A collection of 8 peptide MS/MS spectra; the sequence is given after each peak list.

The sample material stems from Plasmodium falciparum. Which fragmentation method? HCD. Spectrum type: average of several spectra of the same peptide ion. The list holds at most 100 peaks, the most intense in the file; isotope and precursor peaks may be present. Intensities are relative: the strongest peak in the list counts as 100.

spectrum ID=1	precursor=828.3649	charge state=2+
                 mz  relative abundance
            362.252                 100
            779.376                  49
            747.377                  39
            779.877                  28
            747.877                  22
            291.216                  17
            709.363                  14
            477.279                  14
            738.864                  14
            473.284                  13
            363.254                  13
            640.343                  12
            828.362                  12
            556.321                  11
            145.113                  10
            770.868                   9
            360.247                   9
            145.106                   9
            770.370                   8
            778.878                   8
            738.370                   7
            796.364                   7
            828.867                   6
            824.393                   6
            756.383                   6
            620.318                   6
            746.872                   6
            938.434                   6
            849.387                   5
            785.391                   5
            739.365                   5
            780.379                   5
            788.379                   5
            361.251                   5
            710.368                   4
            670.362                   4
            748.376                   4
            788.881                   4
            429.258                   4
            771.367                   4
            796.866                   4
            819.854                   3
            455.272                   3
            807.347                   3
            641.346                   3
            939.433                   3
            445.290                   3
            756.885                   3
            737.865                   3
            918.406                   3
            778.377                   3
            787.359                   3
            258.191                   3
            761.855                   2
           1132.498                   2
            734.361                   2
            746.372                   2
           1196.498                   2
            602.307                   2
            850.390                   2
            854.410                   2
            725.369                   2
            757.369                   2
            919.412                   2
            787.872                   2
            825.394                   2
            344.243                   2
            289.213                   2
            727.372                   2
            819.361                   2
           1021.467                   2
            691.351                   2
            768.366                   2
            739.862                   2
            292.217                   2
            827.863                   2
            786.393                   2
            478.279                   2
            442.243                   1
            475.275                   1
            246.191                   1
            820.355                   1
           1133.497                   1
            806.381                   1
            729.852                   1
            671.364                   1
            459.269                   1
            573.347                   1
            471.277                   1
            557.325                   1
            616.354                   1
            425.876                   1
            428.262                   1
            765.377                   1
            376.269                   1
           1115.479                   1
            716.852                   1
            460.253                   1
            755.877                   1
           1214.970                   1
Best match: [+144.1021]-LTNM[+15.9949]NDS[+79.9663]YDAK[+144.1021] (0.99)
Annotation: 145.11 (intact tag), 258.19 (b1), 291.22 (y1), 292.22 (y1 isotope), 344.24 (y2-H2O), 362.25 (y2), 363.25 (y2 isotope), 445.29 (a3), 455.27 (b3-H2O), 459.27 (y3-H2O), 460.25 (y3-NH3), 473.28 (b3), 477.28 (y3), 478.28 (y3 isotope), 556.32 (b4-CH4SO), 557.33 (b4-CH4SO isotope), 602.31 (b4-H2O), 620.32 (b4), 640.34 (y4), 641.35 (y4 isotope), 670.36 (b5-CH4SO), 671.36 (b5-CH4SO isotope), 709.36 (y5-H3PO4), 710.37 (y5-H3PO4 isotope), 734.36 (b5), 779.38 (precursor-H3PO4++), 779.88 (precursor-H3PO4++ isotope), 780.38 (precursor-H3PO4++ 2nd isotope), 785.39 (b6-CH4SO), 786.39 (b6-CH4SO isotope), 796.36 (precursor-CH4SO++), 796.87 (precursor-CH4SO++ isotope), 807.35 (y5), 819.36 (precursor-H2O++), 819.85 (precursor-NH3++), 820.36 (precursor-NH3++ isotope), 824.39 (y6-H3PO4), 825.39 (y6-H3PO4 isotope), 828.36 (precursor++), 828.87 (precursor++ isotope), 849.39 (b6), 850.39 (b6 isotope), 918.41 (b7-H3PO4), 919.41 (b7-H3PO4 isotope), 938.43 (y7-H3PO4), 939.43 (y7-H3PO4 isotope), 1196.50 (b9-H3PO4)

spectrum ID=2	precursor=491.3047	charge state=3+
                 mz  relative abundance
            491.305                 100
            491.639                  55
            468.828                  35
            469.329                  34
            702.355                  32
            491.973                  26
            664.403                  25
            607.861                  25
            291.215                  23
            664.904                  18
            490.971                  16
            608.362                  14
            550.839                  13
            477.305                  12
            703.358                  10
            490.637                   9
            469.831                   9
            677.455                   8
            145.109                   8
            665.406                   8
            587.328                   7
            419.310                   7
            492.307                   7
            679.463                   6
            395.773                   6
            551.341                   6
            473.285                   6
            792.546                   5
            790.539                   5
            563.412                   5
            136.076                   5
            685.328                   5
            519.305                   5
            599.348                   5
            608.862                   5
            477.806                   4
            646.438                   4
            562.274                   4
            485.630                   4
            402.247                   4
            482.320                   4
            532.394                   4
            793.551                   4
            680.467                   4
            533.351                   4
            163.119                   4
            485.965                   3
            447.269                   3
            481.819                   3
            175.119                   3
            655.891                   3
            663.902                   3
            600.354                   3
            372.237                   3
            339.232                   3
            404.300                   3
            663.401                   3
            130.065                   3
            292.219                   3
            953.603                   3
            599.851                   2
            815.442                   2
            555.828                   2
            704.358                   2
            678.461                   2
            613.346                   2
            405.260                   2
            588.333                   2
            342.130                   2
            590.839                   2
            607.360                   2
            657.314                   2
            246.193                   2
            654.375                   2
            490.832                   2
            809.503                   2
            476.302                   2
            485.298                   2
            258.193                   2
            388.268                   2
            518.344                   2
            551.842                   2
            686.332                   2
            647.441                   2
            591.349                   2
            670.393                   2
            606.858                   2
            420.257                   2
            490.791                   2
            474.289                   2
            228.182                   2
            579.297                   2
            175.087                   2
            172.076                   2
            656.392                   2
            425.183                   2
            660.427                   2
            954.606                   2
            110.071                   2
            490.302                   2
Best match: [+144.1021]-INFYLNK[+144.1021]K[+144.1021] (0.99)
Annotation: 136.08 (immonium Y), 145.11 (intact tag), 258.19 (b1), 291.22 (y1), 292.22 (y1 isotope), 339.23 (y3++), 372.24 (b2), 395.77 (y4++), 425.18 (NFY internal), 477.31 (y5++), 477.81 (y5++ isotope), 485.30 (precursor-H2O+++), 485.63 (precursor-NH3+++), 485.97 (precursor-NH3+++ isotope), 491.31 (precursor+++), 491.64 (precursor+++ isotope), 491.97 (precursor+++ 2nd isotope), 492.31 (precursor+++ 3rd isotope), 519.31 (b3), 550.84 (y6++), 551.34 (y6++ isotope), 551.84 (y6++ 2nd isotope), 563.41 (y2), 591.35 (b7++), 599.35 (y7-NH3++), 599.85 (y7-NH3++ isotope), 600.35 (y7-NH3++ 2nd isotope), 607.86 (y7++), 608.36 (y7++ isotope), 608.86 (y7++ 2nd isotope), 660.43 (y3-NH3), 663.40 (YLNK[+144.1021] internal), 677.46 (y3), 678.46 (y3 isotope), 790.54 (y4), 953.60 (y5), 954.61 (y5 isotope)

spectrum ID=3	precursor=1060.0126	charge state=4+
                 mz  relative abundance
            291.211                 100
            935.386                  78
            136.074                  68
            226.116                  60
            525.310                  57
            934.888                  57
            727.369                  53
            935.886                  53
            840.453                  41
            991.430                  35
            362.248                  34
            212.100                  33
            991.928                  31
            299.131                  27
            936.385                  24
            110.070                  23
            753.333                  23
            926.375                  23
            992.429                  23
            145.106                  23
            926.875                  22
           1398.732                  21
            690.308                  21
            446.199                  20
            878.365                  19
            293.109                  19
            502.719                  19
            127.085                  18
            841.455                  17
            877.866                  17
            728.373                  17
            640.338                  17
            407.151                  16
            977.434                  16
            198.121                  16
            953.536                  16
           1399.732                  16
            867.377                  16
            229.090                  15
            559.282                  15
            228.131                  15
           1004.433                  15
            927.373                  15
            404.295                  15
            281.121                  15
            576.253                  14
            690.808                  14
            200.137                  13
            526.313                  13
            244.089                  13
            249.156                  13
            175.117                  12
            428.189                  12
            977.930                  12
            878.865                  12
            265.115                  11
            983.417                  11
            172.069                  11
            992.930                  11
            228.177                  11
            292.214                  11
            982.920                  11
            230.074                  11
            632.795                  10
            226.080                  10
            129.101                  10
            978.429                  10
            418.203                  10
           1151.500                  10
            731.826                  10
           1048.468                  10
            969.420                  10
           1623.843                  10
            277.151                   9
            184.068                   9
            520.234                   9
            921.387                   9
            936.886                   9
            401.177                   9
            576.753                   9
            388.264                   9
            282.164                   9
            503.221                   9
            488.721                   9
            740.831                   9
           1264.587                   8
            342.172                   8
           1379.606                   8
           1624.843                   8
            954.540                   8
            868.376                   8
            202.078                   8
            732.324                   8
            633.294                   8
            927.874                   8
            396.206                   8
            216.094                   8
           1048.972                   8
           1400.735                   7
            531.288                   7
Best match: [+144.1021]-HNQNDNHFLDTC[+57.0215]NNIIYENIPQPNSFIISDYAK[+144.1021] (0.99)
Annotation: 110.07 (immonium H), 136.07 (immonium Y), 145.11 (intact tag), 184.07 (NS-H2O internal), 198.12 (PQ-CO internal), 200.14 (NI-CO internal), 202.08 (NS internal), 212.10 (PN internal), 216.09 (EN-CO internal), 226.08 (EN-H2O internal), 226.12 (PQ internal), 228.13 (NI internal), 229.09 (NN internal), 230.07 (ND internal), 244.09 (EN internal), 249.16 (IY-CO internal), 265.12 (YE-CO internal), 277.15 (IY internal), 281.12 (PNS-H2O internal), 282.16 (b1), 291.21 (y1), 292.21 (y1 isotope), 293.11 (YE internal), 299.13 (PNS internal), 342.17 (NNI internal), 362.25 (y2), 396.21 (b2), 407.15 (YEN internal), 446.20 (PNSF internal), 502.72 (b7++), 503.22 (b7++ isotope), 520.23 (IYEN internal), 525.31 (y3), 526.31 (y3 isotope), 559.28 (PNSFI internal), 576.25 (b8++), 576.75 (b8++ isotope), 632.80 (b9++), 633.29 (b9++ isotope), 640.34 (y4), 690.31 (b10++), 690.81 (b10++ isotope), 727.37 (y5), 728.37 (y5 isotope), 731.83 (b11-H2O++), 732.32 (b11-H2O++ isotope), 740.83 (b11++), 753.33 (b5), 840.45 (y6), 841.46 (y6 isotope), 867.38 (b6), 868.38 (b6 isotope), 877.87 (b13++), 878.37 (b13++ isotope), 878.87 (b13++ 2nd isotope), 926.38 (b14-NH3++), 926.88 (b14-NH3++ isotope), 927.37 (b14-NH3++ 2nd isotope), 927.87 (b14-NH3++ 3rd isotope), 934.89 (b14++), 935.39 (b14++ isotope), 935.89 (b14++ 2nd isotope), 936.39 (b14++ 3rd isotope), 953.54 (y7), 954.54 (y7 isotope), 982.92 (b15-NH3++), 983.42 (b15-NH3++ isotope), 991.43 (b15++), 991.93 (b15++ isotope), 992.43 (b15++ 2nd isotope), 992.93 (b15++ 3rd isotope), 1004.43 (b7), 1151.50 (b8), 1264.59 (b9), 1379.61 (b10), 1398.73 (y11), 1399.73 (y11 isotope), 1400.74 (y11 2nd isotope), 1623.84 (y13), 1624.84 (y13 isotope)

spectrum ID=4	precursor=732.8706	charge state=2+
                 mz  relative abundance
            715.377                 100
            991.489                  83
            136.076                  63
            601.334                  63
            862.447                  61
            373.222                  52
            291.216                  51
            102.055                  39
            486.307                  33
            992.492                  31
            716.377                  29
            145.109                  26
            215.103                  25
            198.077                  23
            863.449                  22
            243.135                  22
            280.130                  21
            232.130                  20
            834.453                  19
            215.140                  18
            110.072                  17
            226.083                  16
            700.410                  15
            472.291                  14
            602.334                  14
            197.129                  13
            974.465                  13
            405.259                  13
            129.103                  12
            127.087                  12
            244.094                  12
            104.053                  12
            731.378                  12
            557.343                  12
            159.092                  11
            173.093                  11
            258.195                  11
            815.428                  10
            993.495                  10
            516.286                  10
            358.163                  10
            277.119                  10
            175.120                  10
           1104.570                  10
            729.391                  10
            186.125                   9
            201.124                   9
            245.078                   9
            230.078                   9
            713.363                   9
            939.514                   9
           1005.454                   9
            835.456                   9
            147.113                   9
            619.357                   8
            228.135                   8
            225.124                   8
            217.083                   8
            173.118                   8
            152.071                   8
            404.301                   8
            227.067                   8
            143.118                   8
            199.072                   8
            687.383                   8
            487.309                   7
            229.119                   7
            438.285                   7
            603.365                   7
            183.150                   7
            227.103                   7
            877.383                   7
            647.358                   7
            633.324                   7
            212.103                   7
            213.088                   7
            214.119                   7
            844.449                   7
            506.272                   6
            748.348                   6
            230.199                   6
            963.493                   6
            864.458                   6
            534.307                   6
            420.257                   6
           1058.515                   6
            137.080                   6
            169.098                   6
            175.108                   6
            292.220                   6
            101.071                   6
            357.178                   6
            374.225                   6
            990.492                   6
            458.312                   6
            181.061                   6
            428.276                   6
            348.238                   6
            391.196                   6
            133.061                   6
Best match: [+144.1021]-IDIDNFELENV (0.99)
Annotation: 102.06 (immonium E), 145.11 (intact tag), 214.12 (y2-H2O), 215.10 (y2-NH3), 230.20 (a1), 232.13 (y2), 258.20 (b1), 357.18 (LEN internal), 373.22 (b2), 374.23 (b2 isotope), 458.31 (a3), 486.31 (b3), 487.31 (b3 isotope), 601.33 (b4), 602.33 (b4 isotope), 687.38 (a5), 715.38 (b5), 716.38 (b5 isotope), 834.45 (a6), 835.46 (a6 isotope), 862.45 (b6), 863.45 (b6 isotope), 864.46 (b6 2nd isotope), 963.49 (a7), 974.47 (b7-NH3), 991.49 (b7), 992.49 (b7 isotope), 993.50 (b7 2nd isotope), 1104.57 (b8)

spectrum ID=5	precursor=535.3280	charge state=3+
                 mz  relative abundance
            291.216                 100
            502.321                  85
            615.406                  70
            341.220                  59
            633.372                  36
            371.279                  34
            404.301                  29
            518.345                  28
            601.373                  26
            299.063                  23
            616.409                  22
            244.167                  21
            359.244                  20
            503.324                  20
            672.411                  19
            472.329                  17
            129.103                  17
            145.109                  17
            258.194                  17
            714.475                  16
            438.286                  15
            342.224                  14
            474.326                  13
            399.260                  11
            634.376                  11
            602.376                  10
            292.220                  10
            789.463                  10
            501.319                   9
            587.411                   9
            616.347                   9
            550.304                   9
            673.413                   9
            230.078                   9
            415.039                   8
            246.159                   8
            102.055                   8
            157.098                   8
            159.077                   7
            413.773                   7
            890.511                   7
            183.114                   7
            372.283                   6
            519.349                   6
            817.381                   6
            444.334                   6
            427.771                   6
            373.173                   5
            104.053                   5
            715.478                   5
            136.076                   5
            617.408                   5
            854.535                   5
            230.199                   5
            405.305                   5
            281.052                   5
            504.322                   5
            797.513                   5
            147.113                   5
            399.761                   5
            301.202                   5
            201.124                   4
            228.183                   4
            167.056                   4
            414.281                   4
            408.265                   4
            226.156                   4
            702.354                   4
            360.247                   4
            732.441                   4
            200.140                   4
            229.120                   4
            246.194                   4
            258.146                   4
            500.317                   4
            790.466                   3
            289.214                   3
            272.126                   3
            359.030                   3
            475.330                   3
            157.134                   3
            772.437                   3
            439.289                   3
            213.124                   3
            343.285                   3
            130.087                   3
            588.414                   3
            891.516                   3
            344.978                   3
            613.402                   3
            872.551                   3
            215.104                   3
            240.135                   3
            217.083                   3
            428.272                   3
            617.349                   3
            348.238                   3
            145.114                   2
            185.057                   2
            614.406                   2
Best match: [+144.1021]-LIMLVTGVDNIK[+144.1021] (0.99)
Annotation: 104.05 (immonium M), 129.10 (GV-CO internal), 145.11 (intact tag), 157.10 (GV internal), 159.08 (TG internal), 183.11 (VT-H2O internal), 201.12 (VT internal), 215.10 (VD internal), 230.08 (DN internal), 230.20 (a1), 240.14 (VTG-H2O internal), 258.15 (VTG internal), 258.19 (b1), 272.13 (GVD internal), 291.22 (y1), 292.22 (y1 isotope), 343.29 (a2), 371.28 (b2), 372.28 (b2 isotope), 373.17 (TGVD internal), 404.30 (y2), 405.31 (y2 isotope), 474.33 (a3), 475.33 (a3 isotope), 501.32 (y3-NH3), 502.32 (b3), 503.32 (b3 isotope), 504.32 (b3 2nd isotope), 518.35 (y3), 519.35 (y3 isotope), 587.41 (a4), 588.41 (a4 isotope), 615.41 (b4), 616.35 (y4-NH3), 616.41 (b4 isotope), 617.35 (y4-NH3 isotope), 617.41 (b4 2nd isotope), 633.37 (y4), 634.38 (y4 isotope), 714.48 (b5), 715.48 (b5 isotope), 732.44 (y5), 772.44 (y6-NH3), 789.46 (y6), 790.47 (y6 isotope), 797.51 (b6-H2O), 854.54 (b7-H2O), 872.55 (b7), 890.51 (y7), 891.52 (y7 isotope)

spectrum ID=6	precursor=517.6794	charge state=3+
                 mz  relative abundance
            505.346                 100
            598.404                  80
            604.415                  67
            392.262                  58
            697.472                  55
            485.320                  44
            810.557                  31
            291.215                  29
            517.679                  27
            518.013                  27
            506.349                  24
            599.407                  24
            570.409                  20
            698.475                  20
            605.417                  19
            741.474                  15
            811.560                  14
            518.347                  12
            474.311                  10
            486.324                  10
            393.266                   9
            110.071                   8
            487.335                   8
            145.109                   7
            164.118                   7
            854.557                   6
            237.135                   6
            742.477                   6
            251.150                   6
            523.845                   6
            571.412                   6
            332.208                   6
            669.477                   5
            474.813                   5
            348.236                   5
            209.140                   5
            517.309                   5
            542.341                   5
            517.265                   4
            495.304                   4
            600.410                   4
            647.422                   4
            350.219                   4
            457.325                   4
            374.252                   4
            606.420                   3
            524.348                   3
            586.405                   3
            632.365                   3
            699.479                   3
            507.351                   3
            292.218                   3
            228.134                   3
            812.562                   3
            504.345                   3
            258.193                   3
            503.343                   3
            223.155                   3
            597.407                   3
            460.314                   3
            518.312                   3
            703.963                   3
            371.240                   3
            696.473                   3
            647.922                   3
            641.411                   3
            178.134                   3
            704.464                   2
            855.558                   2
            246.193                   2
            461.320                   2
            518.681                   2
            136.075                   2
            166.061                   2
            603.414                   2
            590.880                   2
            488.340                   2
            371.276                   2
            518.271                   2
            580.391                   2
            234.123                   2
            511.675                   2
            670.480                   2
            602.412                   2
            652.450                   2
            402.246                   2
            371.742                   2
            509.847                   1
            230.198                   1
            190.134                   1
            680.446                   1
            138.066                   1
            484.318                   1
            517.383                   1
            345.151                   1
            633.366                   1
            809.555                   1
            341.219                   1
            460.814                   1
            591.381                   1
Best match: [+144.1021]-ILNLVLHVLTK[+144.1021] (0.99)
Annotation: 110.07 (immonium H), 145.11 (intact tag), 209.14 (HV-CO internal), 223.16 (LH-CO internal), 228.13 (LN internal), 230.20 (a1), 237.14 (HV internal), 251.15 (LH internal), 258.19 (b1), 291.22 (y1), 292.22 (y1 isotope), 341.22 (LNL internal), 350.22 (VLH internal), 371.24 (y5++), 371.28 (b2), 371.74 (y5++ isotope), 374.25 (y2-H2O), 392.26 (y2), 393.27 (y2 isotope), 457.33 (a3), 474.31 (b7++), 474.81 (b7++ isotope), 485.32 (b3), 486.32 (b3 isotope), 487.34 (y3-H2O), 488.34 (y3-H2O isotope), 505.35 (y3), 506.35 (y3 isotope), 507.35 (y3 2nd isotope), 511.68 (precursor-H2O+++), 517.68 (precursor+++), 518.01 (precursor+++ isotope), 518.35 (precursor+++ 2nd isotope), 518.68 (precursor+++ 3rd isotope), 523.85 (b8++), 524.35 (b8++ isotope), 570.41 (a4), 571.41 (a4 isotope), 580.39 (b9++), 586.41 (y4-H2O), 590.88 (y9++), 591.38 (y9++ isotope), 598.40 (b4), 599.41 (b4 isotope), 600.41 (b4 2nd isotope), 604.42 (y4), 605.42 (y4 isotope), 606.42 (y4 2nd isotope), 647.42 (y10++), 647.92 (y10++ isotope), 669.48 (a5), 670.48 (a5 isotope), 680.45 (b5-NH3), 697.47 (b5), 698.48 (b5 isotope), 699.48 (b5 2nd isotope), 741.47 (y5), 742.48 (y5 isotope), 810.56 (b6), 811.56 (b6 isotope), 812.56 (b6 2nd isotope), 854.56 (y6), 855.56 (y6 isotope)

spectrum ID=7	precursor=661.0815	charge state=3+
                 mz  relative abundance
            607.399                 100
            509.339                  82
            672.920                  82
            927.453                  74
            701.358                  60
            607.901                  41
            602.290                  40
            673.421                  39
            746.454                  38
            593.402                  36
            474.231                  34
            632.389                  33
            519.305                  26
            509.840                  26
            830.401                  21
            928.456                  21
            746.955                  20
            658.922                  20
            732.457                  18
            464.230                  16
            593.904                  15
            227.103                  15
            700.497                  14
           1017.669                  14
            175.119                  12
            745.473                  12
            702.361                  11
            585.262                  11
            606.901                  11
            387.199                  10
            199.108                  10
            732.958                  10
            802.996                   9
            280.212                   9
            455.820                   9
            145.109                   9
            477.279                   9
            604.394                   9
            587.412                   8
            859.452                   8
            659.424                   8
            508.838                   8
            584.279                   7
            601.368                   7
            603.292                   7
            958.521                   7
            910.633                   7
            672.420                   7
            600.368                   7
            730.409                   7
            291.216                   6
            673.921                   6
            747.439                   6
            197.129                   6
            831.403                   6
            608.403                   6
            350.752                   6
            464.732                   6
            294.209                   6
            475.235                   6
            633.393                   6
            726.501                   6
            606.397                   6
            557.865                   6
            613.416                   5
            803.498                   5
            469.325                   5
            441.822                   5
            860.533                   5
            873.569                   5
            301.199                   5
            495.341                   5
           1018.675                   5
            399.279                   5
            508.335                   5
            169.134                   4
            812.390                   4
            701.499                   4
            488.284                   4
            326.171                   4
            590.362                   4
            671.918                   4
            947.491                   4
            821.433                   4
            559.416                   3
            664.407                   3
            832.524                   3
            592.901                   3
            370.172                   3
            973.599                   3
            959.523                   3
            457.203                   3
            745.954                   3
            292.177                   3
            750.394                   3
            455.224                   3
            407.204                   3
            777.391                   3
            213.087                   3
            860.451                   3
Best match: [+144.1021]-K[+144.1021]GILPLIVEELIEAR (0.90)
Annotation: 145.11 (intact tag), 175.12 (y1), 294.21 (b3++), 350.75 (b4++), 399.28 (b5++), 455.82 (b6++), 488.28 (y4), 559.42 (a3), 587.41 (b3), 601.37 (y5), 700.50 (b4), 701.50 (b4 isotope), 730.41 (y6), 859.45 (y7), 860.45 (y7 isotope), 910.63 (b6), 958.52 (y8), 959.52 (y8 isotope)

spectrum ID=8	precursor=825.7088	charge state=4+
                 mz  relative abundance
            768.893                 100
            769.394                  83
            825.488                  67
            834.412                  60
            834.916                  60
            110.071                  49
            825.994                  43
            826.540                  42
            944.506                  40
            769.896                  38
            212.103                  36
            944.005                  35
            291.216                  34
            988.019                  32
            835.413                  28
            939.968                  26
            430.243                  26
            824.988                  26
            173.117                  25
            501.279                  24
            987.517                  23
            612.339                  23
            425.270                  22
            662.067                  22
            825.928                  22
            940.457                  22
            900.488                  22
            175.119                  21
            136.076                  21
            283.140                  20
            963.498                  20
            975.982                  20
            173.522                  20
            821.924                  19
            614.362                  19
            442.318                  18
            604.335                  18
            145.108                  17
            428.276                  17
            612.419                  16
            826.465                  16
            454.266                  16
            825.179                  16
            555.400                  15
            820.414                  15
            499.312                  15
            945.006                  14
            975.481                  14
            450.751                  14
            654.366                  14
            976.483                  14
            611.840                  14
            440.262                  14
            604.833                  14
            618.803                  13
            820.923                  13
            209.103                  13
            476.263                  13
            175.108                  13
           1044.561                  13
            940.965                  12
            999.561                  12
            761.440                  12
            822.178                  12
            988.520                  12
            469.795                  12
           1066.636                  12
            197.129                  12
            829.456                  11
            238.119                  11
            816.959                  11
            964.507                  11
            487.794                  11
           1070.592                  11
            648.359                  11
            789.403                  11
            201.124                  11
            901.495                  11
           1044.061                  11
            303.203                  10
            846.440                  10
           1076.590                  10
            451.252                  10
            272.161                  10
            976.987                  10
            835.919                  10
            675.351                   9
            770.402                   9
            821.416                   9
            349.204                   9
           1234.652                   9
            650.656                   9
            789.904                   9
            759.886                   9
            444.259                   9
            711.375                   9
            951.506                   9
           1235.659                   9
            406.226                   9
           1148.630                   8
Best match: [+144.1021]-IIALGPTGAQFLSPVIVEIPHFASHGRGDR (0.90)
Annotation: 110.07 (immonium H), 145.11 (intact tag), 175.12 (y1), 442.32 (b3), 555.40 (b4), 612.42 (b5), 618.80 (y11++), 675.35 (y12++), 789.40 (y14++), 789.90 (y14++ isotope), 944.01 (y17++), 944.51 (y17++ isotope), 945.01 (y17++ 2nd isotope), 987.52 (y18++), 988.02 (y18++ isotope), 988.52 (y18++ 2nd isotope), 1044.06 (y19++), 1044.56 (y19++ isotope), 1066.64 (b10)